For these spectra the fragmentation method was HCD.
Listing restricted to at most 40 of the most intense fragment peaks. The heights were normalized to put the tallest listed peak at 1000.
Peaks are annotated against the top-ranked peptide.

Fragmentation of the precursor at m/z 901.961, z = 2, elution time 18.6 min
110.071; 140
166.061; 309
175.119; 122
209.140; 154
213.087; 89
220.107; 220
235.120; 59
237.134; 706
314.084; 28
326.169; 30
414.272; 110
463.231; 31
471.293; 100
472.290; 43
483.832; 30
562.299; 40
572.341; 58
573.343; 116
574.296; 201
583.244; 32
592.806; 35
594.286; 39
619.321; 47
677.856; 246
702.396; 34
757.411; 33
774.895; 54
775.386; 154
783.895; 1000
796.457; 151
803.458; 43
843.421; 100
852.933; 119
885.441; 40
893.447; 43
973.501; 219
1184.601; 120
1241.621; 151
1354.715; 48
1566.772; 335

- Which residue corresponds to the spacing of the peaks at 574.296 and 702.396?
  Observed 128.100, residue mass 128.095, matched to lysine (K).

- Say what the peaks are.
  110.07 (immonium H), 175.12 (y(1)), 209.14 (a(2)), 213.09 (internal-PD), 235.12 (internal-HP), 237.13 (b(2)), 326.17 (internal-PDL), 463.23 (internal-HPDL), 562.30 (b(5)), 574.30 (y(5)), 592.81 (y(11)^2+), 594.29 (internal-PDLGPN), 619.32 (b(6)), 677.86 (y(13)^2+), 702.40 (y(6)), 774.90 (y(15)-H2O^2+), 775.39 (y(15)-NH3^2+), 783.90 (y(15)^2+), 843.42 (y(16)-H2O^2+), 893.45 (parent-NH3^2+), 973.50 (y(9)), 1184.60 (y(11)), 1241.62 (y(12)), 1354.72 (y(13)), 1566.77 (y(15))

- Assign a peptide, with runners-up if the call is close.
  VHPDLGPNPSSKPTSNR
P(correct): 99%
Alternatives: none in contention

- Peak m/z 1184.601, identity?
  The annotation at m/z 1184.601 is y(11), which stands for the last 11 residues (PNPSSKPTSNR), charge 1+.

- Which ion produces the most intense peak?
  The m/z 783.895 peak is y(15)^2+, meaning the last 15 residues (PDLGPNPSSKPTSNR), charge 2+.

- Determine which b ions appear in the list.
  b2, b5 and b6.